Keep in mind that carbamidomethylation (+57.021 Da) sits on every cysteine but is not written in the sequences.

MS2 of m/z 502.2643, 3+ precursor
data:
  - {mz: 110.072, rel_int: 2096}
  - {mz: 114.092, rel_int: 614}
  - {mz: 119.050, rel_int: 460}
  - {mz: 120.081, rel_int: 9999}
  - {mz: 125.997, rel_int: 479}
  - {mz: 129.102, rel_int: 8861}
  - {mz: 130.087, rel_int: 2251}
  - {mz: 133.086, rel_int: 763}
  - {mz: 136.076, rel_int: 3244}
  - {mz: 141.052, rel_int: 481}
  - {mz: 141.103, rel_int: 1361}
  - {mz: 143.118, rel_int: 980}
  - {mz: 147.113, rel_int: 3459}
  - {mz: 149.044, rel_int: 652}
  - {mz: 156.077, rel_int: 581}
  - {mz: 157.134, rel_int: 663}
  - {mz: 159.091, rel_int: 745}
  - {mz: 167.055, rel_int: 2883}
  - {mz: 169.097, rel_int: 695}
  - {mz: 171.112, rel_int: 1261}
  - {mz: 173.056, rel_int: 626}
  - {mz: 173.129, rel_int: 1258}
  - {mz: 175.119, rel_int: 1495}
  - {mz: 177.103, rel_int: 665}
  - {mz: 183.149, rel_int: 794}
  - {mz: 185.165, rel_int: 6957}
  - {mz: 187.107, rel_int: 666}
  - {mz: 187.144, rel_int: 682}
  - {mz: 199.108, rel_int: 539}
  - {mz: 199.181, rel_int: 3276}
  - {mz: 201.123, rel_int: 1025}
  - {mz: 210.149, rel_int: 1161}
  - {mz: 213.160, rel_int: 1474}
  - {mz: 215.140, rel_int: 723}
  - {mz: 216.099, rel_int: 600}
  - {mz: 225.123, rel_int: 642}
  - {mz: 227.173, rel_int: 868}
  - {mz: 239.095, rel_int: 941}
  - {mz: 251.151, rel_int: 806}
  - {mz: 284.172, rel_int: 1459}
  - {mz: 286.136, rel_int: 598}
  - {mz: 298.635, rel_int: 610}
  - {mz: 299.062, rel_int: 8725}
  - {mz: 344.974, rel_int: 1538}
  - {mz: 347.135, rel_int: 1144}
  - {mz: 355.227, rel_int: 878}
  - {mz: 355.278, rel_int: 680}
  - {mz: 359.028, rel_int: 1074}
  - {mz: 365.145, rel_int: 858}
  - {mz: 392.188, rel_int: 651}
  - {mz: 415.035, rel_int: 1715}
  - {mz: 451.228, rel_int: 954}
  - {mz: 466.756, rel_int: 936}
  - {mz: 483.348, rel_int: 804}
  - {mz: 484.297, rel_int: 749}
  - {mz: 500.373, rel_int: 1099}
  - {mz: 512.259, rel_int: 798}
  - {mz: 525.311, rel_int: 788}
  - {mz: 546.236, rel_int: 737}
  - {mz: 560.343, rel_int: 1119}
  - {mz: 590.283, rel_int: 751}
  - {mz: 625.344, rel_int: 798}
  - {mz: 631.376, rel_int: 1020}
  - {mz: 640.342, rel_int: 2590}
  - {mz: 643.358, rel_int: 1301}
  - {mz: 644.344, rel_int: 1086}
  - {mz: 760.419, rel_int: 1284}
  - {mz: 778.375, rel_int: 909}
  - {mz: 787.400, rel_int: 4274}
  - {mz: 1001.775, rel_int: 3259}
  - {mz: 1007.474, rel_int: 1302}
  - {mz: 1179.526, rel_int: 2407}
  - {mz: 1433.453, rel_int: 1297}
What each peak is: 147.113 [y1+], 284.172 [y2+], 525.311 [y4+], 640.342 [y5+], 787.400 [y6+], 1179.526 [y10+], 590.283 [y10++], 213.160 [b2+], 129.102 [y1-H2O+], 130.087 [y1-NH3+], 185.165 [a2+], 110.072 [imm(H)], 120.081 [imm(F)], 136.076 [imm(Y)]
Peptide call: VLIGDGYFDQLHK, 99%
Modified residues: none
Chemical formula: C70H105N17O20
Calculated mass: 1503.7722 Da
Precursor mass error: -0.7 ppm
Intensity explained: 43%
Backbone bonds with an ion: 7 of 12
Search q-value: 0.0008
Protein match: Uncharacterized protein (CAALFM_C400050WA, A0A1D8PL18)
Precursor neutral mass: 1503.771 Da
Stretches of unproven order: V1-L2, G4-Y7, Q10-L11

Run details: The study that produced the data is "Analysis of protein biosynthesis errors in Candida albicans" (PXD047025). The biological source of the sample is Candida albicans. Conditions of this sample: strain: T0; genotype: wild type; material: cells; medium: YPD; time: exponential phase (OD 1.0-1.5). Protein digestion was performed with trypsin. Spectrometer: Q Exactive.